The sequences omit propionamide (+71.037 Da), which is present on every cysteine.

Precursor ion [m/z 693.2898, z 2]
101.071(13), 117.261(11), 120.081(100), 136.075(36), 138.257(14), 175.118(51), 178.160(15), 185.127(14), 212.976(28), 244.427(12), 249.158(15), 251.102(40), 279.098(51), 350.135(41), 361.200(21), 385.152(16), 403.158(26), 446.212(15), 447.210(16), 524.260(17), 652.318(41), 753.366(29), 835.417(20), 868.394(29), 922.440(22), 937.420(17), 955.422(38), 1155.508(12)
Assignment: [-17.0265]-QDGFSDTGAYWR (firm, 99%)
Calculated mass: 1384.5684 Da; Source protein: Angiotensin-converting enzyme (ACE, P12820); Location: 217-228; Protein's organism: Bos taurus; Observed mass: 1384.565 Da
Peak assignments: [(175.118, "y1"), (361.200, "y2"), (524.260, "y3"), (652.318, "y5"), (753.366, "y6"), (868.394, "y7"), (955.422, "y8"), (937.420, "y8-H2O"), (350.135, "FSD internal"), (101.071, "imm(Q)"), (120.081, "imm(F)"), (136.075, "imm(Y)")]

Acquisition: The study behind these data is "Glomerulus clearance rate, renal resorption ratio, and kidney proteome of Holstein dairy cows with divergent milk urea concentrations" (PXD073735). Sample source (organism): Bos taurus. Peptides were produced with trypsin as the protease. The spectra were recorded on Q Exactive HF.